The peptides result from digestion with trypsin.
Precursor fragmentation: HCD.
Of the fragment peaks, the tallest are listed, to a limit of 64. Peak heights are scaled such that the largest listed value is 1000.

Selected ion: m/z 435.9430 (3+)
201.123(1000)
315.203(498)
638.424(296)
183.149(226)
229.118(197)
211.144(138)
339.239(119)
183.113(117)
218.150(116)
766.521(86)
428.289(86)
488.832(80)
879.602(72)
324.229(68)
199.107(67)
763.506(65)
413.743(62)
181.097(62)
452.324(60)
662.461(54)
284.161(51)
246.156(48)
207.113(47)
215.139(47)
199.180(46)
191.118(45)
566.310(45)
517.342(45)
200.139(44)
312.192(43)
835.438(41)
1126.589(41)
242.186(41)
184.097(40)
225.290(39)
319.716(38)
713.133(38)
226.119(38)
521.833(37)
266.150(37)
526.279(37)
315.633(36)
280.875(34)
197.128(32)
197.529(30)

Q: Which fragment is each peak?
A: 218.15 (y2), 315.20 (y3), 428.29 (y4), 638.42 (y6), 319.72 (y6^2+), 766.52 (y7), 879.60 (y8), 488.83 (y9^2+), 229.12 (b2), 200.14 (y2-18), 201.12 (a2), 181.10 (internal TP-18), 183.15 (internal PL-28), 197.13 (internal LT-18), 199.11 (internal TP), 211.14 (internal PL), 215.14 (internal LT), 242.19 (internal LK), 312.19 (internal LTP), 324.23 (internal PLL), 339.24 (internal PLK), 452.32 (internal LKPL), 662.46 (internal PLKPLL)

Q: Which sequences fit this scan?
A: DLTPLKPLLPAK
Conf.: very strong, 99%

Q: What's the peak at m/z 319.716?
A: The ion observed at m/z 319.716 is y6^2+. It represents the last 6 residues (PLLPAK), charge 2+.